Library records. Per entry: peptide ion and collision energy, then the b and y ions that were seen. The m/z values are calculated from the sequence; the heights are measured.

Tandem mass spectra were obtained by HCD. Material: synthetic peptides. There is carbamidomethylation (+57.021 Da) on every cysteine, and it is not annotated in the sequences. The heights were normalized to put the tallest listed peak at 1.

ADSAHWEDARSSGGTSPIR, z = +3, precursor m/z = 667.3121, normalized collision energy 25
```text
175.119 | 0.04 (y1),
187.071 | 0.02 (b2),
274.103 | 0.02 (b3),
482.199 | 0.09 (b5),
509.275 | 0.02 (y10++),
544.794 | 1.00 (y11++),
570.247 | 0.02 (b10++),
602.307 | 0.05 (y12++),
630.357 | 0.01 (y6),
666.829 | 0.25 (y13++),
668.279 | 0.05 (b6),
687.378 | 0.02 (y7),
759.868 | 0.35 (y14++),
797.321 | 0.02 (b7),
808.340 | 0.03 (b16++),
828.398 | 0.16 (y15++),
861.442 | 0.01 (y9),
863.916 | 0.02 (y16++),
907.432 | 0.05 (y17++),
912.348 | 0.31 (b8)
```

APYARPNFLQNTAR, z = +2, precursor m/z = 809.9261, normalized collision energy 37
```text
169.097 | 0.27 (b2),
175.119 | 0.37 (y1),
246.156 | 0.06 (y2),
332.160 | 0.19 (b3),
347.204 | 0.05 (y3),
403.198 | 0.09 (b4),
459.235 | 0.05 (b8++),
461.247 | 0.05 (y4),
515.777 | 0.02 (b9++),
530.780 | 0.02 (y9++),
559.299 | 0.24 (b5),
579.806 | 0.02 (b10++),
589.305 | 0.06 (y5),
608.831 | 0.02 (y10++),
644.349 | 0.04 (y11++),
687.352 | 0.02 (b12++),
702.389 | 0.07 (y6),
770.394 | 0.06 (b7),
774.408 | 0.05 (y13++),
849.458 | 0.07 (y7),
917.463 | 0.12 (b8),
963.501 | 0.05 (y8),
1030.547 | 0.15 (b9),
1060.553 | 1.00 (y9),
1158.605 | 0.11 (b10),
1272.648 | 0.05 (b11),
1373.696 | 0.04 (b12),
1444.733 | 0.05 (b13)
```

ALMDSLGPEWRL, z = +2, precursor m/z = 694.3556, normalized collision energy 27
```text
132.102 | 0.05 (y1),
185.128 | 0.23 (b2),
288.203 | 0.08 (y2),
316.169 | 0.04 (b3),
431.196 | 0.08 (b4),
474.282 | 0.07 (y3),
518.228 | 0.09 (b5),
602.295 | 0.09 (y10++),
631.312 | 0.04 (b6),
688.333 | 0.06 (b7),
700.378 | 0.41 (y5),
757.399 | 1.00 (y6),
870.483 | 0.22 (y7),
957.515 | 0.27 (y8),
1072.542 | 0.39 (y9),
1203.583 | 0.27 (y10)
```

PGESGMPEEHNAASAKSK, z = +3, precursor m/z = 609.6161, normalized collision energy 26
```text
147.113 | 0.07 (y1),
155.081 | 0.31 (b2),
234.145 | 0.19 (y2),
284.124 | 0.38 (b3),
371.156 | 0.16 (b4),
428.178 | 0.03 (b5),
457.246 | 0.13 (y9++),
520.309 | 0.07 (y5),
521.767 | 0.23 (y10++),
526.211 | 0.21 (b10++),
559.218 | 0.30 (b6),
583.233 | 0.30 (b11++),
586.289 | 0.03 (y11++),
591.346 | 0.15 (y6),
618.751 | 0.19 (b12++),
634.815 | 0.83 (y12++),
654.270 | 0.08 (b13++),
662.383 | 0.17 (y7),
700.335 | 0.12 (y13++),
728.846 | 0.34 (y14++),
733.304 | 0.03 (b15++),
772.362 | 0.69 (y15++),
776.426 | 0.25 (y8),
785.313 | 0.13 (b8),
797.352 | 0.11 (b16++),
836.883 | 0.44 (y16++),
840.868 | 0.07 (b17++),
865.394 | 1.00 (y17++),
913.485 | 0.04 (y9),
914.356 | 0.09 (b9),
1051.415 | 0.03 (b10),
1268.623 | 0.07 (y12)
```

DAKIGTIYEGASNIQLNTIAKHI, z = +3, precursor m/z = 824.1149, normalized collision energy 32
```text
132.102 | 0.06 (y1),
187.071 | 0.12 (b2),
269.161 | 1.00 (y2),
315.166 | 0.46 (b3),
341.716 | 0.02 (y6++),
397.256 | 0.31 (y3),
398.737 | 0.03 (y7++),
428.250 | 0.80 (b4),
431.737 | 0.03 (b8++),
455.279 | 0.10 (y8++),
468.293 | 0.51 (y4),
485.272 | 0.21 (b5),
496.258 | 0.08 (b9++),
519.309 | 0.08 (y9++),
524.769 | 0.11 (b10++),
560.288 | 0.07 (b11++),
575.851 | 0.11 (y10++),
581.377 | 0.16 (y5),
586.320 | 0.20 (b6),
603.804 | 0.06 (b12++),
632.872 | 0.03 (y11++),
660.825 | 0.07 (b13++),
676.388 | 0.14 (y12++),
682.425 | 0.27 (y6),
699.404 | 0.35 (b7),
711.907 | 0.04 (y13++),
717.367 | 0.13 (b14++),
740.418 | 0.17 (y14++),
796.468 | 0.56 (y7),
804.939 | 0.10 (y15++),
862.467 | 0.17 (b8),
886.471 | 0.19 (y16++),
909.552 | 0.46 (y8),
943.013 | 0.07 (y17++),
991.509 | 0.09 (b9),
993.536 | 0.05 (y18++),
1022.047 | 0.19 (y19++),
1037.610 | 0.36 (y9),
1048.531 | 0.12 (b10),
1078.589 | 0.12 (y20++),
1119.568 | 0.09 (b11),
1150.694 | 0.11 (y10),
1206.600 | 0.05 (b12),
1264.737 | 0.07 (y11),
1320.643 | 0.15 (b13),
1351.769 | 0.07 (y12),
1479.828 | 0.06 (y14)
```

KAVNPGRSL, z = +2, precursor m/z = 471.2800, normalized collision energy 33
```text
132.102 | 0.01 (y1),
200.139 | 0.11 (b2),
219.134 | 0.02 (y2),
265.158 | 0.04 (y5++),
299.208 | 0.15 (b3),
322.180 | 0.01 (y6++),
362.217 | 0.03 (b7++),
375.235 | 0.01 (y3),
405.733 | 0.01 (b8++),
413.251 | 0.04 (b4),
432.257 | 0.05 (y4),
529.309 | 1.00 (y5),
567.325 | 0.01 (b6),
643.352 | 0.74 (y6),
742.421 | 0.93 (y7),
813.458 | 0.96 (y8)
```

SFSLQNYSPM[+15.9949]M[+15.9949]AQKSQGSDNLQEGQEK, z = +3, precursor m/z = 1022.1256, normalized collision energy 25
```text
235.108 | 0.37 (b2),
322.140 | 0.62 (b3),
435.224 | 0.18 (b4),
461.235 | 0.32 (y4),
563.282 | 0.14 (b5),
590.278 | 0.28 (y5),
677.325 | 0.22 (b6),
718.337 | 0.11 (y6),
774.368 | 0.25 (y14++),
823.371 | 0.15 (b14++),
840.389 | 0.27 (b7),
945.464 | 0.25 (y8),
1069.478 | 0.91 (y19++),
1112.994 | 1.00 (y20++),
1194.526 | 0.28 (y21++),
1204.544 | 0.35 (y11),
1251.547 | 0.38 (y22++),
1315.577 | 0.27 (y23++),
1419.635 | 0.14 (y13)
```